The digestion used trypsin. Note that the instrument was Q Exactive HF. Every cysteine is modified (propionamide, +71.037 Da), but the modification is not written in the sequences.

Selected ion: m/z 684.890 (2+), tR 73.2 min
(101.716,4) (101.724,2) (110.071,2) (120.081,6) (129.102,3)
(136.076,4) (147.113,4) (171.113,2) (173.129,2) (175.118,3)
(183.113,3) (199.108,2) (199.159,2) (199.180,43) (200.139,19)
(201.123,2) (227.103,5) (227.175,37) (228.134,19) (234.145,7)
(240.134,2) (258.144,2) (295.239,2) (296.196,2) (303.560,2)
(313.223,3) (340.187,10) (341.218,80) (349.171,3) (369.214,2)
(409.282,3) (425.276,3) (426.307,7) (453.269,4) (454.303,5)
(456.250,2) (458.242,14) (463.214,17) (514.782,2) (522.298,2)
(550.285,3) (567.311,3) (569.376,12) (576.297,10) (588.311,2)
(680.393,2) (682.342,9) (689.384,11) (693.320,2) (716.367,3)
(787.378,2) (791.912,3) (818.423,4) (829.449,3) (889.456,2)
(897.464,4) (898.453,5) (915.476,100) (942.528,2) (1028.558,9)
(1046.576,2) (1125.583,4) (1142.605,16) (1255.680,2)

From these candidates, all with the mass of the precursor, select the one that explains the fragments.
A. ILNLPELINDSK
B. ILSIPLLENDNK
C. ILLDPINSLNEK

ILNLPELINDSK, choice A. Per candidate, the matched b and y ions number 17 for A, 4 for B and 4 for C.

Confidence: 0.99
Fragment ions:
147.113  y1
234.145  y2
349.171  y3
463.214  y4
576.297  y5
689.384  y6
818.423  y7
915.476  y8
458.242  y8(2+)
1028.558  y9
514.782  y9(2+)
1142.605  y10
1255.680  y11
227.175  b2
341.218  b3
454.303  b4
680.393  b6
129.102  y1-18
897.464  y8-18
898.453  y8-17
1125.583  y10-17
199.180  a2
313.223  a3
426.307  a4
199.108  internal PE-28
200.139  internal LN-28
227.103  internal PE
228.134  internal LN
340.187  internal LPE
453.269  internal LPEL
567.311  internal PELIN
682.342  internal PELIND